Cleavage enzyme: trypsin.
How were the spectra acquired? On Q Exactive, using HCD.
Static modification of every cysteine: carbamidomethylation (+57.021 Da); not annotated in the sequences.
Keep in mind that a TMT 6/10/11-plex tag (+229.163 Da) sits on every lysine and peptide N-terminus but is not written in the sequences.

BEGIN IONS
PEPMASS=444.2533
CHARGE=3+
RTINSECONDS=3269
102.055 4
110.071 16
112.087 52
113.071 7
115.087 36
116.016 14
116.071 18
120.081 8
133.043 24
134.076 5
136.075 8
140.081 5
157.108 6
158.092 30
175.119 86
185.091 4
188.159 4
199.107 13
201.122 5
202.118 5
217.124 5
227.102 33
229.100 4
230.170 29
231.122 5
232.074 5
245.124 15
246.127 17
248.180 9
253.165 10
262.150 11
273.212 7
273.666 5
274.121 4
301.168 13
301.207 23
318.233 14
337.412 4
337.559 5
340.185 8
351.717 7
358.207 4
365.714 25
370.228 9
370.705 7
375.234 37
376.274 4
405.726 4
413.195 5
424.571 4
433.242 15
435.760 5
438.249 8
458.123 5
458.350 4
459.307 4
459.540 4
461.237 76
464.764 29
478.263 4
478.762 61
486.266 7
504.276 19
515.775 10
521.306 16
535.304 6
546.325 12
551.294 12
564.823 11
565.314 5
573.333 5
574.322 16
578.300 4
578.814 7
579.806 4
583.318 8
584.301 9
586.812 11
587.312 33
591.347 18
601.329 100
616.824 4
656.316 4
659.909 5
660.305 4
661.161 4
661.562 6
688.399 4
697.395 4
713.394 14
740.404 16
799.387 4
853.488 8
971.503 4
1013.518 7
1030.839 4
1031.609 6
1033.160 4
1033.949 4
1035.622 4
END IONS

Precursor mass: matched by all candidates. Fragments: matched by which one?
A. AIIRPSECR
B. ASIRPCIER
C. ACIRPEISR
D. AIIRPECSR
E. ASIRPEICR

Option C: ACIRPEISR. Match counts for b and y ions: 4 for A, 4 for B, 15 for C, 6 for D and 4 for E.

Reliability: 99%
Interpreted peaks:
175.119	y1
262.150	y2
375.234	y3
504.276	y4
601.329	y5
301.168	y5++
435.760	y7++
515.775	y8++
301.207	b1
461.237	b2
574.322	b3
365.714	b4++
478.762	b6++
535.304	b7++
578.814	b8++
157.108	y1-H2O
158.092	y1-NH3
245.124	y2-NH3
358.207	y3-NH3
486.266	y4-H2O
583.318	y5-H2O
584.301	y5-NH3
740.404	y6-NH3
370.705	y6-NH3++
853.488	y7-NH3
1013.518	y8-NH3
713.394	b4-NH3
405.726	b5-NH3++
273.212	a1
433.242	a2
546.325	a3
438.249	precursor-H2O+++
199.107	int(PE-CO)
201.122	int(IS)
227.102	int(PE)
246.127	int(CI-CO)
274.121	int(CI)
340.185	int(PEI)
102.055	imm E
112.087	imm R-NH3
133.043	imm C(cam)
230.170	cleaved tag